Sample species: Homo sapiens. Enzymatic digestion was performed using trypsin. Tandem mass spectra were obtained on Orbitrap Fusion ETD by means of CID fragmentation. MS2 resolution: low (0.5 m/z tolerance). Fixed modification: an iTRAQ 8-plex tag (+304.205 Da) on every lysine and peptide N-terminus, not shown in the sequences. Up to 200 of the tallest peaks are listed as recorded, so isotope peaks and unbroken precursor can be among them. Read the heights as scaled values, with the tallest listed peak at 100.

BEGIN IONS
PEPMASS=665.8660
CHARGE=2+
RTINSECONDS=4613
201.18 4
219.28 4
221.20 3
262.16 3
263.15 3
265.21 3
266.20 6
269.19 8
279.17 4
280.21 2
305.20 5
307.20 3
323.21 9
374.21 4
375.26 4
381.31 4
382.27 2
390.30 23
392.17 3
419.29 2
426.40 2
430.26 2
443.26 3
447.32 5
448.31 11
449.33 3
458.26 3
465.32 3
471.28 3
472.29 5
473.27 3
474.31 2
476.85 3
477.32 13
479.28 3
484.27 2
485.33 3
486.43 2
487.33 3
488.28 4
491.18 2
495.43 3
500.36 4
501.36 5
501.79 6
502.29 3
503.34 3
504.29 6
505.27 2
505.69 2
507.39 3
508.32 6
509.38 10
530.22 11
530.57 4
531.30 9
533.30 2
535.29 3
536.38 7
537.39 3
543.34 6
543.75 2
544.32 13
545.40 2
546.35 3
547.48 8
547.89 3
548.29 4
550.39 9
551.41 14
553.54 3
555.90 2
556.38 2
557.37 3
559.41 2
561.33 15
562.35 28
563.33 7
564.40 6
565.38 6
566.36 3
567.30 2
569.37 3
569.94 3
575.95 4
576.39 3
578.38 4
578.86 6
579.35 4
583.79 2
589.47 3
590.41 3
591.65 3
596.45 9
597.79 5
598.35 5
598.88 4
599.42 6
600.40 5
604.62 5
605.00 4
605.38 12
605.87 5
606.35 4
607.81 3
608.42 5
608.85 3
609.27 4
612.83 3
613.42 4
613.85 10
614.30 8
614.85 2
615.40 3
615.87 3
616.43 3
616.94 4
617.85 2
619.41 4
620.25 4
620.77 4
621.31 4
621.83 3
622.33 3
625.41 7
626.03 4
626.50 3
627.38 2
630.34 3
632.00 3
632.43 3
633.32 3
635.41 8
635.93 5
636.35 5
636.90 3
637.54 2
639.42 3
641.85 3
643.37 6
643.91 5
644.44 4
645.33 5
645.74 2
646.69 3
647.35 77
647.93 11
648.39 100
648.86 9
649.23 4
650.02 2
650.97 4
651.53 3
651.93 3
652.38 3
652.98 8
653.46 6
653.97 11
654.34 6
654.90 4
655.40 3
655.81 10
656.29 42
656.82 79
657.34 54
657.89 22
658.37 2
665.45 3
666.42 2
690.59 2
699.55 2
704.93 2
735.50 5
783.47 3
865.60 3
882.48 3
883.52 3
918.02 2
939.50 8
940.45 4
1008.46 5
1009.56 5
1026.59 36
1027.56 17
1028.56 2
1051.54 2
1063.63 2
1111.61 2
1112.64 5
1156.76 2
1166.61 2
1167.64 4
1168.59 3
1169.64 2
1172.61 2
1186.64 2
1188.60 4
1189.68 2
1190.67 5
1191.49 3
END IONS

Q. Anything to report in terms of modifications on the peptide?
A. No, nothing to report.

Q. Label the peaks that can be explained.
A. 262.16 is y2, 448.31 is y4, 543.34 is y5-H2O, 544.32 is y5-NH3, 545.40 is y5-NH3 isotope, 561.33 is y5, 578.38 is b3-H2O, 596.45 is b3, 648.39 is y6, 656.82 is prec-H2O^2, 882.48 is y8, 883.52 is b6, 939.50 is y9, 940.45 is y9 isotope, 1051.54 is b8-H2O

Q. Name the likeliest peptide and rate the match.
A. SGFSSISVSR
Probability correct: 0.90

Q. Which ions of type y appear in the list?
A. y2, y4, y5, y6, y8 and y9.

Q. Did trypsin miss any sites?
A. No missed cleavages.

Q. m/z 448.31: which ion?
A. m/z 448.31 is y4: the last 4 residues (SVSR), charge 1+.

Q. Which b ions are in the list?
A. b3 and b6.